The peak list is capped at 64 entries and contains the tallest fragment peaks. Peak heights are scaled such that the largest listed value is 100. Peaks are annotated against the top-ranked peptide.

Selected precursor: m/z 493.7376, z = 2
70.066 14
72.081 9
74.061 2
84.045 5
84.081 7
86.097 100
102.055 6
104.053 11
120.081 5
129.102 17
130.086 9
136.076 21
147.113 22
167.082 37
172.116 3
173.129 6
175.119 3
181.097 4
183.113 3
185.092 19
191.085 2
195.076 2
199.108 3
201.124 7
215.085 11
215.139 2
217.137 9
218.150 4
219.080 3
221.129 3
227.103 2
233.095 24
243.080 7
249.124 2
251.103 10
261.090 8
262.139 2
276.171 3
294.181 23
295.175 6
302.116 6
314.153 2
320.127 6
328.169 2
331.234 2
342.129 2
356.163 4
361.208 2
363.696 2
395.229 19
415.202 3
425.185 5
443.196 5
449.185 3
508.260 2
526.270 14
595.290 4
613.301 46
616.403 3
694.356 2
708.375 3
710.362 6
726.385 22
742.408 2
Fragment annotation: 74.061 imm(T) | 84.045 imm(E-H2O) | 84.081 imm(K-NH3) | 86.097 imm(L/I) | 102.055 a1 | 104.053 imm(M) | 120.081 imm(F) | 129.102 y1-H2O | 130.086 y1-NH3 | 147.113 y1 | 173.129 int. LS-CO | 183.113 int. LS-H2O | 191.085 int. SM-CO | 201.124 int. LS | 219.080 int. SM | 221.129 int. TF-CO | 233.095 a2 | 243.080 b2-H2O | 249.124 int. TF | 261.090 b2 | 276.171 y2-H2O | 294.181 y2 | 302.116 int. SMT-H2O | 320.127 int. SMT | 356.163 b3-H2O | 363.696 y6++ | 395.229 y3 | 443.196 b4-H2O | 508.260 y4-H2O | 526.270 y4 | 595.290 y5-H2O | 613.301 y5 | 708.375 y6-H2O | 726.385 y6
Candidates, best first:
1) EMLSMTFK - 0.99
PTMs: none
Calculated mass: 985.4613 Da
Mass error: -0.6 ppm
Intensity explained: 68%
Cleavages seen: 6 of 7
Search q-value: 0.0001
Protein's organism: Synechocystis sp.
Observed mass: 985.461 Da

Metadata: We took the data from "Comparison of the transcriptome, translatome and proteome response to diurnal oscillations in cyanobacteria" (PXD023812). Species: Synechocystis sp. PCC 6803 substr. GT-I. Sample conditions: strain: PCC 6803 substrain GT-I; material: cells; medium: BG-11; setting: turbidostat photobioreactor, artificial day-night light regime, 7% CO2. The digest was prepared with trypsin. Fragmentation was carried out by HCD, with Q Exactive HF as the instrument.